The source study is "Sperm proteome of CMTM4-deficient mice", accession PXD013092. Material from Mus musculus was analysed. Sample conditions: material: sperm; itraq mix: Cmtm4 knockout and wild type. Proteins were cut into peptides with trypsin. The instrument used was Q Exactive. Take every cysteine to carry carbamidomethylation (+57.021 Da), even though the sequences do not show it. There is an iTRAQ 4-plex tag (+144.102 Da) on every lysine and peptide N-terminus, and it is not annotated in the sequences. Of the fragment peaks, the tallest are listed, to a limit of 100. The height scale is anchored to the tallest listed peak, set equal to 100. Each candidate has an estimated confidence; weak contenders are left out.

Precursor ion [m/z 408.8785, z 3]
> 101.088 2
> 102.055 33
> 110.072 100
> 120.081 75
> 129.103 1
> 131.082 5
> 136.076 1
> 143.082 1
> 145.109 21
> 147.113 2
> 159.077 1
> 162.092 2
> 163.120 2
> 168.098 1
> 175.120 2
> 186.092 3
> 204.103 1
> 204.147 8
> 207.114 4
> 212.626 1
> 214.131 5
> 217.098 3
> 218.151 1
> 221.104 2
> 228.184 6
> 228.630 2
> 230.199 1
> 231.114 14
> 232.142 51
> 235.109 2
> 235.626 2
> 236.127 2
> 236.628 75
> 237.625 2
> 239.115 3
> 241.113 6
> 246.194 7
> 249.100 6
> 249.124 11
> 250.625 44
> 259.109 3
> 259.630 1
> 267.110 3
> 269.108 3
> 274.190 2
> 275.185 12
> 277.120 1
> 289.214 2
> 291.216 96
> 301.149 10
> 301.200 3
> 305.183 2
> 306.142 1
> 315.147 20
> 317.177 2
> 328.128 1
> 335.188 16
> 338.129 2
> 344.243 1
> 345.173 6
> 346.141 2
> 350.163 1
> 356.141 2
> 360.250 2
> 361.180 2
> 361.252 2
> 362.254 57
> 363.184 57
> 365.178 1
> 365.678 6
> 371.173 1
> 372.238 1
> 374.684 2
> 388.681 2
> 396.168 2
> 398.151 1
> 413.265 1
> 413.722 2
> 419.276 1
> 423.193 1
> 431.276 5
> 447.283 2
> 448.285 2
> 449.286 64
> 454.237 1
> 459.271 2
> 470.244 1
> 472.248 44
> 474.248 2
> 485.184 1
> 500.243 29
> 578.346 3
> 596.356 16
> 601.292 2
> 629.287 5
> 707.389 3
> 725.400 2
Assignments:
m/z 102.055: imm E
m/z 110.072: imm H
m/z 120.081: imm F
m/z 131.082: internal SA-CO
m/z 145.109: cleaved tag
m/z 159.077: internal SA
m/z 204.147: a1
m/z 207.114: internal FS-CO
m/z 217.098: internal FS-H2O
m/z 232.142: b1
m/z 235.109: internal FS
m/z 239.115: internal HE-CO
m/z 241.113: internal MH-CO
m/z 249.100: internal HE-H2O
m/z 249.124: internal EF-CO
m/z 250.625: b3++
m/z 259.109: internal EF-H2O
m/z 267.110: internal HE
m/z 269.108: internal MH
m/z 274.190: y1-NH3
m/z 277.120: internal EF
m/z 291.216: y1
m/z 306.142: b4-H2O++
m/z 315.147: b4++
m/z 335.188: a2
m/z 344.243: y2-H2O
m/z 345.173: b2-H2O
m/z 362.254: y2
m/z 363.184: b2
m/z 388.681: b5++
m/z 398.151: internal MHE
m/z 423.193: b6-H2O++
m/z 431.276: y3-H2O
m/z 449.286: y3
m/z 472.248: a3
m/z 500.243: b3
m/z 578.346: y4-H2O
m/z 596.356: y4
m/z 601.292: a4
m/z 629.287: b4
m/z 707.389: y5-H2O
m/z 725.400: y5
Matches:
1. SMHEFSAK [very high]
Chemical formula: C48[13C]6H85N13[15N]2O15S; Mass error: -6.2 ppm; Bond coverage: 7 of 7